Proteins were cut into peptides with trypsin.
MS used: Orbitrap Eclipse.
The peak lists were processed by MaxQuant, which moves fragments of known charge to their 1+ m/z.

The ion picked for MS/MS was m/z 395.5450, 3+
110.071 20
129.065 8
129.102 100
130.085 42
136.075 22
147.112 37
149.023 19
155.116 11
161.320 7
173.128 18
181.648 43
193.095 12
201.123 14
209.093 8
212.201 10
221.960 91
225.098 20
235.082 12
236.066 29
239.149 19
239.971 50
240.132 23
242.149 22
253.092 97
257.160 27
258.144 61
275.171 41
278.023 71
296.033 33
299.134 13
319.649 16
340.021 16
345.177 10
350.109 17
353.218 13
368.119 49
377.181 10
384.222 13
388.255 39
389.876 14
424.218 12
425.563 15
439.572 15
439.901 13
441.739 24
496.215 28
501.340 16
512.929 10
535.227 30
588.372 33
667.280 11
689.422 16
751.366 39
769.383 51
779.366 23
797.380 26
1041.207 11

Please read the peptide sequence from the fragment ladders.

With m/z 395.5450 and charge 3+, the precursor has a neutral mass of 1183.613 Da.

y-ion ladder, read starting at the C-terminus, from H2O plus a proton (19.018):
y1 147.112: +128.094 = K
y2 275.171: +128.059 = Q
y3 388.255: +113.084 = L/I
y4 501.340: +113.085 = L/I
y5 588.372: +87.032 = S
y6 689.422: +101.050 = T
From: last y ion; to: whole peptide (MH+); difference: 495.20 = a gap that this step does not resolve

b-ion ladder, read starting at the N-terminus, from a single proton (1.007):
b2 253.092: +252.085 = possibly D + H (order not shown)
b3 368.119: +115.027 = D
b4 496.215: +128.096 = K
b(n) 797.380: +301.165 = a gap that this step does not resolve
The gap from the last b ion to the whole peptide (MH+, less water) is 369.23, which corresponds to a gap that this step does not resolve

Combined: [252.085]DKTSLLQK. These steps give only the mass of each gap. Each L may be isoleucine.

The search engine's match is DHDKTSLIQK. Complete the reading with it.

Gap 252.085 -> DH (252.086)
Peptide mass: 1183.620 Da (calculated).

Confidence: 99%
Annotation:
ion	m/z
y1 +K	147.112
y2 +Q	275.171
y3 +I	388.255
y4 +L	501.340
y5 +S	588.372
y6 +T	689.422
b2 +DH	253.092
b3 +D	368.119
b4 +K	496.215
b5 2+ +T	299.134
b7 +SL	797.380
y1-H2O	129.102
y1-NH3	130.085
y2-H2O	257.160
y2-NH3	258.144
b2-H2O	235.082
b3-H2O	350.109
b7-H2O	779.366
a2	225.098
a7	769.383
precursor-NH3 3+	389.876
int DKT	345.177
imm. H	110.071